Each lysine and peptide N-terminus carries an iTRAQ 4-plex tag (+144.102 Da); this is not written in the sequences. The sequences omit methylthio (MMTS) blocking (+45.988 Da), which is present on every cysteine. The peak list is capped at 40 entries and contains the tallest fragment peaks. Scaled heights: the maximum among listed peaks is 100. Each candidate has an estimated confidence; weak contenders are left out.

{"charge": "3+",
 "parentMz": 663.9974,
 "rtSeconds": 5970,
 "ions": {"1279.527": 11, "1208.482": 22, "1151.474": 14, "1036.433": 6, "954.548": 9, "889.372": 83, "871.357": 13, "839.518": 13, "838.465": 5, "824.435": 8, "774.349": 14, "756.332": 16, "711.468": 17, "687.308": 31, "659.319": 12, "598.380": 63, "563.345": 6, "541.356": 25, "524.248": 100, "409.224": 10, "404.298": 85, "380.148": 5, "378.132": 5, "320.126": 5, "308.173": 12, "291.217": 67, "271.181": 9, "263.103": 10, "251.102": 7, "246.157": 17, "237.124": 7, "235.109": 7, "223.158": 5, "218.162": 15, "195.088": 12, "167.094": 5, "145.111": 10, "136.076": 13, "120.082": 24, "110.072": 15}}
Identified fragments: 110.07 Imm-H, 120.08 Imm-F, 136.08 Imm-Y, 145.11 intact tag, 167.09 int. GH-28, 195.09 int. GH, 218.16 a1, 235.11 int. DF-28, 246.16 b1, 251.10 int. YS, 263.10 int. DF, 271.18 y3^2, 291.22 y1, 308.17 int. IGH, 320.13 int. FDG, 378.13 int. DFD, 404.30 y2, 409.22 b2, 524.25 b3, 541.36 y3, 598.38 y4, 659.32 a4, 687.31 b4, 711.47 y5, 756.33 b5-18, 774.35 b5, 839.52 y7, 871.36 b6-18, 889.37 b6, 954.55 y8, 1036.43 b7, 1151.47 b8, 1208.48 b9, 1279.53 b10
Possible identities: {"TYDYSDFDGAIGHLK": "very high"}
Modifications: only the fixed ones
Cleavages seen: 14 of 14
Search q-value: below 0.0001
Organism: Acidithiobacillus ferrooxidans
Order taken from the database: none

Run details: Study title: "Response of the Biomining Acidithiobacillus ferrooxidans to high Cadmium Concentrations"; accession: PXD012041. organism=Acidithiobacillus ferrooxidans ATCC 53993. The study asks how the biomining acidophile Acidithiobacillus ferrooxidans ATCC 53993 copes with high cadmium concentrations. Cells grown without cadmium, cells adapted to 100 mM CdSO4 and cells given a 60 min shock in 75 mM CdSO4 were compared by iTRAQ 4-plex quantitative proteomics. The three labelled samples were pooled into one mix, which was injected three times as technical replicates. Conditions of this sample: strain: ATCC 53993; material: cells; itraq mix: control (114), adapted to 100 mM CdSO4 (115), 60 min shock in 75 mM CdSO4 (116). The digesting enzyme was trypsin. For these measurements the instrument was TripleTOF 5600.